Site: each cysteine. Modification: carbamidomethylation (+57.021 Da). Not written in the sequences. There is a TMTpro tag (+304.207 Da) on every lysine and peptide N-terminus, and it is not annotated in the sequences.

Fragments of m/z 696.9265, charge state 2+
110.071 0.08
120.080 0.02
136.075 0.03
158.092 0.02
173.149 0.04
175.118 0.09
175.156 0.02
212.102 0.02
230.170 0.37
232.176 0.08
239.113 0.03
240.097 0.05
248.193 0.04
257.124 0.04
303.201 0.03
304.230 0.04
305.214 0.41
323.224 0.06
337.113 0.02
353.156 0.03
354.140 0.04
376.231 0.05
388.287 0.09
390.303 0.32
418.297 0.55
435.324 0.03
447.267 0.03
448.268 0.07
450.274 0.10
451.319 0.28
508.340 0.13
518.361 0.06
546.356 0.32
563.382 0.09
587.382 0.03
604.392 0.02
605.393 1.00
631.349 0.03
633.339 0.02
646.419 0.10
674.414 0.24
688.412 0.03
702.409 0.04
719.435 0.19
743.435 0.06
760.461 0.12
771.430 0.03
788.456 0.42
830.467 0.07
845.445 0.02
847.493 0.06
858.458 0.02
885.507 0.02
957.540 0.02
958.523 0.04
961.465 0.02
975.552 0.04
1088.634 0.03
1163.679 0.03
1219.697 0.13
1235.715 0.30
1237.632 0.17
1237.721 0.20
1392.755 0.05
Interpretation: LQQNPGK
Probability: 0.99
Modifications: only the fixed ones
Precursor error: +0.2 ppm
Bond coverage: 6 of 6
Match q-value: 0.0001
Neutral mass: 1391.838 Da
Peak labels: y3+ at 605.39, b1+ at 418.30, b4+ at 788.46, tag ion at 305.21, a1+ at 390.30, b2+ at 546.36, y1+ at 451.32, b3+ at 674.41, y4+ at 719.44, y2+ at 508.34, a4+ at 760.46, a3+ at 646.42, y5-NH3+ at 830.47, a2+ at 518.36, y5+ at 847.49, y6-NH3+ at 958.52, y4-NH3+ at 702.41, int(QQ) at 257.12, y6+ at 975.55, y3-H2O+ at 587.38, b4-NH3+ at 771.43, precursor-NH3++ at 688.41, b5+ at 885.51, int(NP) at 212.10

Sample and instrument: Species sampled: Mus musculus. Protein cleavage by trypsin. Instrument: Orbitrap Fusion Lumos.